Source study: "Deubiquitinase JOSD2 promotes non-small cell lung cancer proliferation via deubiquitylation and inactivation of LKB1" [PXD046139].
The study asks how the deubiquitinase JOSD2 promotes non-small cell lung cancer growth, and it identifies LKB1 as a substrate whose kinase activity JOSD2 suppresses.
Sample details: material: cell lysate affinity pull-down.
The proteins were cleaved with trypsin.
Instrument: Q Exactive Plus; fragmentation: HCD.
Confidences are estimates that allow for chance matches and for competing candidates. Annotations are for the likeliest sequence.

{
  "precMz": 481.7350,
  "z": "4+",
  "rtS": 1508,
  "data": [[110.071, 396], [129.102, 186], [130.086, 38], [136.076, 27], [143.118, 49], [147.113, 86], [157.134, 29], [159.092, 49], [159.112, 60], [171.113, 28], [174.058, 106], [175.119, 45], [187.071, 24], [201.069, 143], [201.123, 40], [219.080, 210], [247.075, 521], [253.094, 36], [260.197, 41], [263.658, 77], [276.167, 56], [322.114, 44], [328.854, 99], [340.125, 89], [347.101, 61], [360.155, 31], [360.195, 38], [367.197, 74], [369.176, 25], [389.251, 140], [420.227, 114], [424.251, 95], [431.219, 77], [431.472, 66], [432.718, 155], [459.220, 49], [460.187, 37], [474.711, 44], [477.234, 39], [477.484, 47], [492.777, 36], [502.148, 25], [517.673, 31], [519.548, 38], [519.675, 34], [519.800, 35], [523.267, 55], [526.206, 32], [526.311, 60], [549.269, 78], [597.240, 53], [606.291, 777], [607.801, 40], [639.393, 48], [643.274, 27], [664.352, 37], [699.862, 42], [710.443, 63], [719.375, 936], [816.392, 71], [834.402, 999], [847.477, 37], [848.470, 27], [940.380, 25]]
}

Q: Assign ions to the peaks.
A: 175.12 is y1 +R, 276.17 is y2 +T, 389.25 is y3 +L, 526.31 is y4 +H, 263.66 is y4²⁺, 639.39 is y5 +L, 710.44 is y6 +A, 847.48 is y7 +H, 424.25 is y7²⁺, 492.78 is y8²⁺ +H, 328.85 is y8³⁺, 367.20 is y9³⁺ +D, 607.80 is y10²⁺ +D, 664.35 is y11²⁺ +L, 699.86 is y12²⁺ +A, 431.22 is y14⁴⁺ +HW, 340.13 is b3 +SDH, 526.21 is b4 +W, 597.24 is b5 +A, 940.38 is b8 +LDD, 643.27 is b11²⁺ +HHA, 322.11 is b3-H2O, 477.23 is p-H2O⁴⁺, 477.48 is p-NH3⁴⁺, 110.07 is H immonium, 159.09 is W immonium, 431.47 is y14⁴⁺+i

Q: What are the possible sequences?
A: SDHWALDDHHALHLTR - 99%